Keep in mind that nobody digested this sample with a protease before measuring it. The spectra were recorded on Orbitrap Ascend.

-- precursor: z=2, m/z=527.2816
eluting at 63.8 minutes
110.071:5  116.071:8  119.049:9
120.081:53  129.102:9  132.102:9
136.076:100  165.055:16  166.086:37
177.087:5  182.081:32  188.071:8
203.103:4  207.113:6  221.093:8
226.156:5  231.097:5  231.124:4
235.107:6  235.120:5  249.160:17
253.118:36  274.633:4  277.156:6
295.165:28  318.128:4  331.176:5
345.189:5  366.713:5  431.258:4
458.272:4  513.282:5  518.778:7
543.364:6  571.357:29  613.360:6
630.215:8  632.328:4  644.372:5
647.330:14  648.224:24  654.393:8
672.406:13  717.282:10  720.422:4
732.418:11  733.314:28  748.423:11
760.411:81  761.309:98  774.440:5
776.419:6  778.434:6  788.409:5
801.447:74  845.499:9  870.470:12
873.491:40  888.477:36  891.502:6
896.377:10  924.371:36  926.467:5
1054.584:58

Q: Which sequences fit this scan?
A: TSRIITESF (confident, 99%)

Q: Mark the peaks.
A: 166.086 = y1 +F | 253.118 = y2 +S | 345.189 = b3 +TSR | 458.272 = b4 +I | 571.357 = b5 +I | 672.406 = b6 +T | 801.447 = b7 +E | 888.477 = b8 +S | 235.107 = y2-H2O | 654.393 = b6-H2O | 870.470 = b8-H2O | 543.364 = a5 | 318.128 = int(TES) | 120.081 = Imm-F

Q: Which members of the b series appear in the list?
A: b3, b4, b5, b6, b7 and b8.

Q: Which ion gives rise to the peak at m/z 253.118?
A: Ion: y2. m/z: 253.118. Corresponds to the last 2 residues (SF), charge 1+.

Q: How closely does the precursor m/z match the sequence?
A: The deviation from the calculated m/z of 527.2824 is -1.5 ppm.

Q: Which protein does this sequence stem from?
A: Versican core protein (VCAN, P13611), residues 1673 to 1681.